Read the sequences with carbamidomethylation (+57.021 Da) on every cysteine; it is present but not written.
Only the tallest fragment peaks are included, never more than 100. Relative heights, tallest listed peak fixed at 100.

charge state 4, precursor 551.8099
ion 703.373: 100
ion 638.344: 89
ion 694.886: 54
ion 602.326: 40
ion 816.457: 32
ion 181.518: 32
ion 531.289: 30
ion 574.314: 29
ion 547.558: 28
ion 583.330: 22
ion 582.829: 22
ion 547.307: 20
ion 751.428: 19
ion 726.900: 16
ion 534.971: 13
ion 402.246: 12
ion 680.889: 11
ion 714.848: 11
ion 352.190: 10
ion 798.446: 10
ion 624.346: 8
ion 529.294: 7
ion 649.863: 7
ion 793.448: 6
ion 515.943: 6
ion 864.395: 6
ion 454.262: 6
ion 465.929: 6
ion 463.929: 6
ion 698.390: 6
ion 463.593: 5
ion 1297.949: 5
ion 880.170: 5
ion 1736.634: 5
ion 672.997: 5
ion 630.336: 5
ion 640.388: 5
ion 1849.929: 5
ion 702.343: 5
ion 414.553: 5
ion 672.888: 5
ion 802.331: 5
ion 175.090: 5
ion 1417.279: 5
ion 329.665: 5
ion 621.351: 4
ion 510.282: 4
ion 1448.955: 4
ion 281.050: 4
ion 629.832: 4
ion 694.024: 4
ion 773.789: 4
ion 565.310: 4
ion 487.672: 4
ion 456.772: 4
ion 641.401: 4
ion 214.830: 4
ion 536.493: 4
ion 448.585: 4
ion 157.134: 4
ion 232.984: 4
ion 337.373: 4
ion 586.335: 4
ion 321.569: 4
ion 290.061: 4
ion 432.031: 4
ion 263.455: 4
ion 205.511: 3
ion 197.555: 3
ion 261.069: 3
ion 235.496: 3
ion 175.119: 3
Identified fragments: y1 175.119, y6^2+ 352.190, y3 402.246, b14^3+ 463.593, b14^3+ isotope 463.929, b11^2+ 510.282, y4 531.289, b16^3+ 534.971, prec-18^4+ 547.307, prec-17^4+ 547.558, b12-18^2+ 565.310, b12^2+ 574.314, y5 602.326, b13-17^2+ 629.832, b13-17^2+ isotope 630.336, b13^2+ 638.344, b7 641.401, b14^2+ 694.886, y6 703.373, b15^2+ 751.428, y7-18 798.446, y7 816.457
First choice: KVALGTAPHSGQQLLTAEQVR
P(correct): 0.99
Modified residues: none | Formula: C95H162N30O30 | Mass error: +1.4 ppm | Intensity explained: 62% | Bonds covered: 10 of 20 | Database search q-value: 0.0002 | Neutral mass: 2203.210 Da | Order taken from the database: K1-A7, P8-G11, Q19-V20

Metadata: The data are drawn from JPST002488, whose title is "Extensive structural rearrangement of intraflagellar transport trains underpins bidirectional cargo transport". Sampled organism(s): Chlamydomonas reinhardtii. Sample details: strain: CC-4422 (dhc1b-3, mt+); genotype: dhc1b-3 temperature-sensitive dynein-2 heavy chain mutant; material: cilia; treatment: 34 °C for 10 hours, in situ DSSO cross-linking; medium: Tris-acetate-phosphate (TAP); extract: DSSO cross-linked peptides, size exclusion chromatography fraction; fraction: SEC C4. The enzyme used for digestion was trypsin. Acquisition was done on Orbitrap Eclipse.